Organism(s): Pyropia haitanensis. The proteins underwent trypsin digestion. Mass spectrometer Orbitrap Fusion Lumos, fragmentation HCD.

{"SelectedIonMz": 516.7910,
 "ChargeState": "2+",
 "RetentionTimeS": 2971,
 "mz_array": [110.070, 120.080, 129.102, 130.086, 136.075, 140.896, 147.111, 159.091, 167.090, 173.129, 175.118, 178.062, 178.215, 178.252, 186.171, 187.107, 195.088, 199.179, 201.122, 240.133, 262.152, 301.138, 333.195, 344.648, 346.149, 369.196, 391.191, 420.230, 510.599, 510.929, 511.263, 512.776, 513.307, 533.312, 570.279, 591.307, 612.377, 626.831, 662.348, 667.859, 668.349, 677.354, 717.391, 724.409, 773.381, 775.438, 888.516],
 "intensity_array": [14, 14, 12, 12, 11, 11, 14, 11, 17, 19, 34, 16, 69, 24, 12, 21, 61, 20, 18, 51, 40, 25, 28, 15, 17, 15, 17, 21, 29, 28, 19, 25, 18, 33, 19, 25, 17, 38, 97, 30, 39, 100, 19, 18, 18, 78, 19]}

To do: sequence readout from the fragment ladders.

The precursor sits at m/z 516.7910 with charge 2+, so the neutral mass is 1031.567 Da.

With water plus a proton (19.018) as the starting point, the y ladder from the C-terminus reads:
y1 147.111: +128.093 = K
y2 333.195: +186.084 = W
y3 420.230: +87.035 = S
y4 533.312: +113.082 = L/I
y5 662.348: +129.036 = E
y6 775.438: +113.090 = L/I
y7 888.516: +113.078 = L/I
The gap from the last y ion to the whole peptide (MH+) is 144.06, which corresponds to tentatively G + S, order unknown

So far the sequence reads <gap 144.06>LLELSWK, with masses in place of the unread parts. L is written for L/I.

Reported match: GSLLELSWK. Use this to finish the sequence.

GS accounts for the 144.06 gap (calc. 144.053).
Whole peptide: calculated 1031.565 Da, measured 1031.567.

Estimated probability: 0.99
Peak annotations: 662.35 -> y5 | 775.44 -> y6 | 240.13 -> b3-H2O | 533.31 -> y4 | 333.20 -> y2 | 420.23 -> y3 | 888.52 -> y7 | 147.11 -> y1 | 130.09 -> y1-NH3 | 129.10 -> y1-H2O | 159.09 -> imm. W